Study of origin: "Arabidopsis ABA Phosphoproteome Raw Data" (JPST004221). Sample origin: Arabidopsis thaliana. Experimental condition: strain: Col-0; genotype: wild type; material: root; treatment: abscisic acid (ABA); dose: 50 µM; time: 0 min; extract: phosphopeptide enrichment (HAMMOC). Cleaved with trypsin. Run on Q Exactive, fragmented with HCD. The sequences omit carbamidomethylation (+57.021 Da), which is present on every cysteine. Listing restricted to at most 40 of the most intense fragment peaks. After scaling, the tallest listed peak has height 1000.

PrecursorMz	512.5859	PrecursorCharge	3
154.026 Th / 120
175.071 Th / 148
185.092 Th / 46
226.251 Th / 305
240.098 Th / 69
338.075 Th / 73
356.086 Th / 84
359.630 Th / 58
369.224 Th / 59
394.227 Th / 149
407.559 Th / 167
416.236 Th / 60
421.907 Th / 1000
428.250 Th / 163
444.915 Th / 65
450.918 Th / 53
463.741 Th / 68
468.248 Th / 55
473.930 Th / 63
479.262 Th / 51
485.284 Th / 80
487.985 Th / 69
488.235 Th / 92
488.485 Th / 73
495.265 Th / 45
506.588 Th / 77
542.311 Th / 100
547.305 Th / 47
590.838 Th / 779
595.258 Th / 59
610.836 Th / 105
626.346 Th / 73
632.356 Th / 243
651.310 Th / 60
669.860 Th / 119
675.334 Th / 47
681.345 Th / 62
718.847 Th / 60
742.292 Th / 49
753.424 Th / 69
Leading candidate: SST[Phospho]PTSRPTLPPSK (confidence 90%)
Molecular formula: C62H107N18O25P | Calculated monoisotopic mass: 1534.7392 Da | Error: -2.2 ppm | Matched intensity: 36% | Bond coverage: 4 of 13 | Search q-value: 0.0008 | Order not shown by the fragments: T5-L10, P11-K14
What each peak is: 175.071 (b2); 338.075 (b3-H2O); 356.086 (b3); 394.227 (y11(3+)); 428.250 (y4); 506.588 (p-H2O(3+)); 542.311 (y10(2+)); 590.838 (y11(2+)); 632.356 (y12-H3PO4(2+)); 681.345 (y12(2+))